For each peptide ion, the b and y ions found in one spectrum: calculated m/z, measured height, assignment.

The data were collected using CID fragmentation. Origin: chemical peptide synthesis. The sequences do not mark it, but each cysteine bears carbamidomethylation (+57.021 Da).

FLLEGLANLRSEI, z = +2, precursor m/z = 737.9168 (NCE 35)
261.145	106	y2
261.160	106	b2
348.177	53	y3
374.244	92	b3
458.267	10	y8 2+
503.286	138	b4
504.278	375	y4
551.299	45	y10 2+
560.308	57	b5
564.332	78	b10 2+
607.841	452	y11 2+
607.848	452	b11 2+
617.362	211	y5
664.383	130	y12 2+
672.370	999	b12 2+
673.392	270	b6
731.405	317	y6
744.429	32	b7
802.442	546	y7
858.472	62	b8
915.526	116	y8
971.556	157	b9
972.547	539	y9
1101.590	297	y10
1127.657	244	b10
1214.674	209	y11
1214.689	209	b11
1327.758	9	y12
1343.732	25	b12

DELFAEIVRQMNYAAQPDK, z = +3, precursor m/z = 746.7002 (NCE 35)
244.129	75	y4 2+
245.077	202	b2
262.140	35	y2
315.166	35	y6 2+
358.161	226	b3
359.193	248	y3
487.251	224	y4
505.229	185	b4
519.240	105	y9 2+
537.285	187	b9 2+
558.288	406	y5
576.266	308	b5
583.269	173	y10 2+
601.314	387	b10 2+
629.325	455	y6
661.320	642	y11 2+
666.834	264	b11 2+
705.309	334	b6
710.854	690	y12 2+
723.856	465	b12 2+
767.396	194	y13 2+
792.389	391	y7
805.388	731	b13 2+
818.393	257	b7
831.917	388	y14 2+
840.906	365	b14 2+
867.436	633	y15 2+
876.425	640	b15 2+
906.432	515	y8
917.461	379	b8
940.454	999	b16 2+
940.970	999	y16 2+
988.980	232	b17 2+
997.512	733	y17 2+
1037.472	166	y9
1046.494	288	b18 2+
1073.563	106	b9
1165.531	111	y10
1201.621	103	b10
1321.632	16	y11
1332.662	32	b11
1420.700	6	y12
1446.705	17	b12
1609.768	10	b13
1733.864	1	y15
1751.842	2	b15

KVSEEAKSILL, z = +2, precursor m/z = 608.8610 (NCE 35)
228.171	130	b2
245.186	132	y2
287.148	7	b5 2+
287.202	7	y5 2+
315.203	36	b3
358.270	15	y3
386.714	14	b7 2+
387.242	18	y7 2+
430.230	122	b8 2+
444.245	126	b4
445.302	36	y4
451.763	73	y8 2+
486.772	227	b9 2+
495.279	161	y9 2+
543.314	999	b10 2+
544.814	58	y10 2+
573.288	184	b5
573.397	184	y5
644.325	312	b6
644.434	312	y6
772.420	195	b7
773.477	153	y7
859.452	346	b8
902.519	38	y8
972.536	251	b9
989.551	422	y9
1085.620	46	b10
1088.620	142	y10

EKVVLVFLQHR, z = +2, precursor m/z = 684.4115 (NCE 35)
258.145	109	b2
285.186	10	b5 2+
312.178	183	y2
350.698	8	y5 2+
357.213	271	b3
400.232	14	y6 2+
408.255	5	b7 2+
440.236	345	y3
456.282	167	b4
506.309	82	y8 2+
553.320	336	y4
555.843	296	y9 2+
569.366	188	b5
597.356	41	b10 2+
619.890	116	y10 2+
668.434	258	b6
700.389	999	y5
799.457	900	y6
815.503	107	b7
912.541	817	y7
928.587	126	b8
1011.610	634	y8
1056.645	116	b9
1110.678	257	y9
1193.704	144	b10
1238.773	26	y10

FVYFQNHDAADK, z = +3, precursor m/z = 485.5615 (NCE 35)
131.574	1	y2 2+
202.611	2	y4 2+
247.144	916	b2
260.124	5	y5 2+
262.140	22	y2
328.654	9	y6 2+
333.177	18	y3
385.675	25	y7 2+
404.214	124	y4
410.207	88	b3
449.704	50	y8 2+
468.722	64	b7 2+
523.239	420	y9 2+
526.235	11	b8 2+
557.276	20	b4
561.754	8	b9 2+
597.272	347	b10 2+
654.304	999	y11 2+
654.786	999	b11 2+
656.300	56	y6
685.334	11	b5
770.343	69	y7
799.377	3	b6
898.401	58	y8
936.436	1	b7
1045.470	5	y9
1051.463	1	b8
1122.500	1	b9

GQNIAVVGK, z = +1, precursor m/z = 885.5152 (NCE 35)
300.130	87	b3
303.203	172	y3
402.271	376	y4
413.214	152	b4
473.308	422	y5
484.251	226	b5
583.320	898	b6
586.392	147	y6
682.388	999	b7
700.435	271	y7
739.410	272	b8
828.494	11	y8

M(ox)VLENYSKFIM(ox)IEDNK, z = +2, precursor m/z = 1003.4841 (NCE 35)
360.195	124	b3
376.183	129	y3
489.238	112	b4
491.239	18	b8 2+
505.225	203	y4
513.252	118	y8 2+
603.281	64	b5
618.309	329	y5
621.315	50	b10 2+
694.833	69	b11 2+
702.347	114	y11 2+
751.375	120	b12 2+
759.369	166	y12 2+
765.345	455	y6
766.344	248	b6
815.896	60	b13 2+
823.890	68	y13 2+
853.376	165	b7
873.410	97	b14 2+
878.429	287	y7
880.432	376	y14 2+
929.966	171	y15 2+
981.471	999	b8
1025.497	384	y8
1128.539	160	b9
1153.592	248	y9
1240.624	467	y10
1241.623	588	b10
1388.659	236	b11
1403.688	219	y11
1501.743	337	b12
1517.730	375	y12
1630.786	243	b13
1646.773	149	y13
1745.812	764	b14
1759.857	63	y14
1858.926	63	y15
1859.855	97	b15